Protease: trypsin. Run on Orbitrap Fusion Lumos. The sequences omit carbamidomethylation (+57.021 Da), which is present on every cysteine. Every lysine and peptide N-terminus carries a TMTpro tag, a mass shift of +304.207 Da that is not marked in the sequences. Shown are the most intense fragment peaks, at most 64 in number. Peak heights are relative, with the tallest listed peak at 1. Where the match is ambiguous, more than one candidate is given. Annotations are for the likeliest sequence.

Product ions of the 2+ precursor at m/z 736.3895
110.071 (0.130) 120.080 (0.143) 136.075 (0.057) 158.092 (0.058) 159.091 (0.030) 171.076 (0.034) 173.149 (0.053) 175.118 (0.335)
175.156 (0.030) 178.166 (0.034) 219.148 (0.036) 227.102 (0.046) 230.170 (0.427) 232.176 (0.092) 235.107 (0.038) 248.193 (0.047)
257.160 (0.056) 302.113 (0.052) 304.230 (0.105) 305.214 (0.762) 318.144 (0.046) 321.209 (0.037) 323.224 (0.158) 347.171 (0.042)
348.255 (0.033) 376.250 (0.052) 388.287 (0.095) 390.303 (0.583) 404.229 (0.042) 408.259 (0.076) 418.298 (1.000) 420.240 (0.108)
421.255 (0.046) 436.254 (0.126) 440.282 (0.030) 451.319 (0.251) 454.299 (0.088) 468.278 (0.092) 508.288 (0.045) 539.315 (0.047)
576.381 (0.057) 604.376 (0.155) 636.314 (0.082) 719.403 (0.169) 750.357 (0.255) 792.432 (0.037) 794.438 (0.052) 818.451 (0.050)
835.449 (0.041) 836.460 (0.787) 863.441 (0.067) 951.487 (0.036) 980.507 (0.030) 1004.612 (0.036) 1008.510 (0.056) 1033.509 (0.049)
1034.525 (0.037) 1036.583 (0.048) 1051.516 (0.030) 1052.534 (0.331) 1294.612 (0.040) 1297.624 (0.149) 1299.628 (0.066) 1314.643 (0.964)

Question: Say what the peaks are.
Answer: 175.118 [y1], 421.255 [y3], 508.288 [y4], 836.460 [y8], 951.487 [y9], 1052.534 [y10], 420.240 [b1], 636.314 [b3], 750.357 [b5], 863.441 [b6], 1051.516 [b8], 158.092 [y1-NH3], 257.160 [y2-NH3], 404.229 [y3-NH3], 818.451 [y8-H2O], 1034.525 [y10-H2O], 1033.509 [b8-H2O], 835.449 [a6], 120.080 [imm(F)], 305.214 [whole tag]

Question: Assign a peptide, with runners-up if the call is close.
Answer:
- DTDGGITSFVR - 99%

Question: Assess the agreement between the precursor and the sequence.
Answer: With a calculated m/z of 736.3892, the error comes to +0.4 ppm.

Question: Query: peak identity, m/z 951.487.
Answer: The identity of the m/z 951.487 peak is y9: the last 9 residues (DGGITSFVR), charge 1+.